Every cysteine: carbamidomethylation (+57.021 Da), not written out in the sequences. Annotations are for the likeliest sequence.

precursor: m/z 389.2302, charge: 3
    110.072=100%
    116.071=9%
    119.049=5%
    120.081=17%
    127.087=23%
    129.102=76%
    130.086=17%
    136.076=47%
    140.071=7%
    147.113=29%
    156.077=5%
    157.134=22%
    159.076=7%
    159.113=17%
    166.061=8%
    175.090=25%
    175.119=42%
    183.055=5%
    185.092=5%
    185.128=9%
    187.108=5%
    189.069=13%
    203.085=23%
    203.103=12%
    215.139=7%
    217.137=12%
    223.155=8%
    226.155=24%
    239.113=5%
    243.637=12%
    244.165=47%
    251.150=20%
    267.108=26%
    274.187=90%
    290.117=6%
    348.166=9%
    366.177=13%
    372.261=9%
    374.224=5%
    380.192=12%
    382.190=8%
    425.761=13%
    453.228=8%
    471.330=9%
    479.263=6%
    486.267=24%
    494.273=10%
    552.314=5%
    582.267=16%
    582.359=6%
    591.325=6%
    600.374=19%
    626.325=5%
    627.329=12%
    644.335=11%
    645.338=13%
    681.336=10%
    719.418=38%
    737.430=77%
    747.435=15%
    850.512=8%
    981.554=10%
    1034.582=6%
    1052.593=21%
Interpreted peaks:
y1 +K 147.113
y2 +P 244.165
y3 +K 372.261
y4 +V 471.330
y5 +E 600.374
y6 +H 737.430
y7 +L 850.512
y7++ 425.761
y8 +M 981.554
y9 +A 1052.593
b2 +IA 185.128
y1-H2O 129.102
y1-NH3 130.086
y2-H2O 226.155
y5-H2O 582.359
y6-H2O 719.418
y9-H2O 1034.582
a2 157.134
internal HEV-H2O 348.166
internal HEV 366.177
internal LHE 380.192
internal MLH 382.190
internal AMLH 453.228
internal LHEV 479.263
internal HEVK 494.273
imm H 110.072
Putative peptide: IAMLHEVKPK (prob. 99%)
Theoretical neutral mass: 1164.6689 Da
Error: -0.1 ppm
Explained intensity: 51%
Neutral mass: 1164.669 Da

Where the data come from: Organisms in this study: Spodoptera frugiperda and Trichoplusia ni. Recorded for this sample: strain: Sf21; material: cells; extract: tryptic peptides, high pH reversed-phase prefractionated; method: MaxQuant Andromeda peak list, HCD FTMS. Enzyme: trypsin. Where isotope peaks gave a fragment's charge, it was converted to its singly charged m/z.